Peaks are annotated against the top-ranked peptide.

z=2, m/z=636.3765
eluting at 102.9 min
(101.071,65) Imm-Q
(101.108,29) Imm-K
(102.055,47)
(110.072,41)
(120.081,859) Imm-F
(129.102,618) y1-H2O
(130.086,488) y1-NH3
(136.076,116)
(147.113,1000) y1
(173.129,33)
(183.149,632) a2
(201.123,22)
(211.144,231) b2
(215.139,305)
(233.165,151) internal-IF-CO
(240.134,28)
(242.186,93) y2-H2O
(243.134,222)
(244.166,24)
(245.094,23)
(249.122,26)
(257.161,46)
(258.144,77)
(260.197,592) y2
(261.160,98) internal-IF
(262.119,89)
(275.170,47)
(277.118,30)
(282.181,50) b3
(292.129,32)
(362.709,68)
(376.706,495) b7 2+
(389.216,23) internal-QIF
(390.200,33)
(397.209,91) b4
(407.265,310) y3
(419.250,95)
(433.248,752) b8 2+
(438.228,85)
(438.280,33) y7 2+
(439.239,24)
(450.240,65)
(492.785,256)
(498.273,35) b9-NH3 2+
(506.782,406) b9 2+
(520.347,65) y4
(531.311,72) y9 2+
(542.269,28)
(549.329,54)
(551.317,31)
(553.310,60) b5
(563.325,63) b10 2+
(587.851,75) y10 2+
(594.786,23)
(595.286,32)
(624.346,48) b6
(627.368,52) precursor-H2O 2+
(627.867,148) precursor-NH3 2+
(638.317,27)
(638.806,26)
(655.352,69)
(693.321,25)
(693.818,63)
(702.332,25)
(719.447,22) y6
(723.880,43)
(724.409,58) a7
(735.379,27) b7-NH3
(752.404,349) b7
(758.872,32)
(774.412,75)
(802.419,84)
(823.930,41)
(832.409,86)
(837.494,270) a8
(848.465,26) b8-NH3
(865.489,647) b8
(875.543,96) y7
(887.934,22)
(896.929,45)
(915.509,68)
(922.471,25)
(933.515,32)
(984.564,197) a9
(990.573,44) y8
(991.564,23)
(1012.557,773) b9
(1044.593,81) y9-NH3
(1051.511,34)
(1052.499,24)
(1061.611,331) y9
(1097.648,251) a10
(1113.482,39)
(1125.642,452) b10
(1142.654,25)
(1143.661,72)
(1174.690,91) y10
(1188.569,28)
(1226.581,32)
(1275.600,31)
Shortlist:
1. PIADRAQIFLK, firm
Modified residues: none | Theoretical neutral mass: 1270.7398 Da | Protein: Delta-1-pyrroline-5-carboxylate dehydrogenase, mitochondrial (ALDH4A1, P30038) | Location: 120-130 | Protein's organism: Homo sapiens

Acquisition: Sample: Homo sapiens. Sample conditions: method: Q Exactive, LC-MS/MS. Digestion protease: trypsin. Precursor fragmentation: HCD.